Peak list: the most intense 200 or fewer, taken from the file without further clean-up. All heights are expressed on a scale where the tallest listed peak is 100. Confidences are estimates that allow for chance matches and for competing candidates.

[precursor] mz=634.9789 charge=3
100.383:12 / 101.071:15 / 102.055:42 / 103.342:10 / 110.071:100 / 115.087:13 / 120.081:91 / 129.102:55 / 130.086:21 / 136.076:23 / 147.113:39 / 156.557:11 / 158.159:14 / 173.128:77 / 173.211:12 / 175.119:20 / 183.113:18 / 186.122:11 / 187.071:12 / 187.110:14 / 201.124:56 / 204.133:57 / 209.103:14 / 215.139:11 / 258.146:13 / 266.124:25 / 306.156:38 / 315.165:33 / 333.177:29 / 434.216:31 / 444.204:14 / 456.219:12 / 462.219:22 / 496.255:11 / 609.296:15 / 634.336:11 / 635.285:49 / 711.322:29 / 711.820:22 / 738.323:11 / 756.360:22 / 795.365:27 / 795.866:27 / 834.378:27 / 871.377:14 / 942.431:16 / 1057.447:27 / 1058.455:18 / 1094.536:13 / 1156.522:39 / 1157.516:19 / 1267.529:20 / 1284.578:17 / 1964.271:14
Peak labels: {"101.071": "imm Q", "102.055": "imm E", "110.071": "imm H", "120.081": "imm F", "129.102": "y1-H2O", "130.086": "y1-NH3", "147.113": "y1", "173.128": "a2", "183.113": "b2-H2O", "186.122": "y2-H2O", "187.071": "internal DA", "187.110": "y2-NH3", "201.124": "b2", "204.133": "y2", "209.103": "internal AH", "266.124": "internal HQ", "306.156": "internal PAH", "315.165": "y3-H2O", "333.177": "y3", "434.216": "internal PAHQ", "444.204": "y4-H2O", "462.219": "y4", "609.296": "y5", "711.322": "y12++", "711.820": "y12++ 13C", "738.323": "y13-NH3++", "756.360": "y6", "795.365": "y14++", "795.866": "y14++ 13C", "871.377": "y7", "942.431": "y8", "1057.447": "y9", "1058.455": "y9 13C", "1156.522": "y10", "1157.516": "y10 13C", "1284.578": "y11"}
Possible peptides: {"ISIPAHQVDADFFEEGK": "very high, 99%"}
Modified residues: none
Formula: C86H127N21O28
Calculated mass: 1901.9159 Da
Error: -0.6 ppm
Backbone bonds with an ion: 14 of 16
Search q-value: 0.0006
Neutral mass: 1901.915 Da

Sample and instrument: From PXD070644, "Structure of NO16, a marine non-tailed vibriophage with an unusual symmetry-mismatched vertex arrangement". Organisms in this study: Vibrio anguillarum and Elsinorevirus NO16. Conditions of this sample: material: SDS-PAGE gel band (60 kDa) of purified phage preparation; extract: in-gel trypsin digestion. Protease for the digest: trypsin. Data were collected with HCD fragmentation on Orbitrap Exploris 240.